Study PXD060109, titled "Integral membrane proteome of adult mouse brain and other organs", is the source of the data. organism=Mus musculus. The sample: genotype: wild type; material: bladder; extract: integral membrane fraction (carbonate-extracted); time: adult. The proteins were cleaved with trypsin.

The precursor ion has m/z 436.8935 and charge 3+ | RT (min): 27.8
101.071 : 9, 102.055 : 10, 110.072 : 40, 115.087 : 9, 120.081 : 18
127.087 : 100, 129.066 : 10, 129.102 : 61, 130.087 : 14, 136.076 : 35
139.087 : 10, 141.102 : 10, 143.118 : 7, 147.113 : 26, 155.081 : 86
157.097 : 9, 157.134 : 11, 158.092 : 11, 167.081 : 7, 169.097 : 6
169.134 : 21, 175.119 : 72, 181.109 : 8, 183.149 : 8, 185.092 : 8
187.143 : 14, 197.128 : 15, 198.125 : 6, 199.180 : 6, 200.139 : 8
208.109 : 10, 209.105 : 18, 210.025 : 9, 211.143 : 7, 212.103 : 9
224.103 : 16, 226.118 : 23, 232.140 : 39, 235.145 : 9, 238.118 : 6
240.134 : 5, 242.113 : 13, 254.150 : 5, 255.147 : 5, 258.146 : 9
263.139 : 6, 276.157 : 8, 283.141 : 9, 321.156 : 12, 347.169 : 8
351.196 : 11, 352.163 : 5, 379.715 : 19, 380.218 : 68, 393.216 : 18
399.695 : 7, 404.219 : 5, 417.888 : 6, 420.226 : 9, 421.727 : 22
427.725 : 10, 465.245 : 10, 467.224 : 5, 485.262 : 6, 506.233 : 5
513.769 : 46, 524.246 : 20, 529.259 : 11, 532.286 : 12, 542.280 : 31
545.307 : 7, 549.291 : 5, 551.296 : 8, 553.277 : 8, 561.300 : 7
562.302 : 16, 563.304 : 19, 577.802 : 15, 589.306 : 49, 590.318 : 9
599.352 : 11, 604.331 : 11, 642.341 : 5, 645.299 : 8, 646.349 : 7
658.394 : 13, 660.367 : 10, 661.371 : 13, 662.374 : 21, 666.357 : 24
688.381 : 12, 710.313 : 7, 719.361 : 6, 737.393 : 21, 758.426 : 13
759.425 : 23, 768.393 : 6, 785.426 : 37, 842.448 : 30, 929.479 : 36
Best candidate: GPAGPSGPVGK(+57.02)DGR (moderate, 80%); or GPAGPSGPVGKD(+57.02)GR (very low, 10%)
Same sequence; the site is what is uncertain.
Peaks accounted for (first sequence): 127.087 [a2], 155.081 [b2], 175.119 [y1], 129.102 [internal VG-CO], 589.306 [y5], 513.769 [y10²⁺], 232.140 [y2], 785.426 [y7], 929.479 [y9], 542.280 [y11²⁺], 842.448 [y8], 226.118 [b3], 421.727 [y8²⁺], 169.134 [internal PV-CO], 524.246 [b7], 393.216 [y7²⁺], 224.103 [internal GPS-H2O], 577.802 [y12²⁺], 197.128 [internal PV], 242.113 [internal GPS], 532.286 [y4], 158.092 [y1-NH3], 141.102 [internal PA-CO], 129.066 [internal AG], 465.245 [y9²⁺], 208.109 [b3-H2O], 101.071 [internal AG-CO], 283.141 [b4], 157.097 [internal VG], 185.092 [internal PS], 347.169 [y3], 167.081 [internal PS-H2O], 198.125 [a3], 169.097 [internal PA], 417.888 [y13³⁺], 768.393 [y7-NH3], 254.150 [internal GPV], 467.224 [b6], 255.147 [a4], 506.233 [b7-H2O]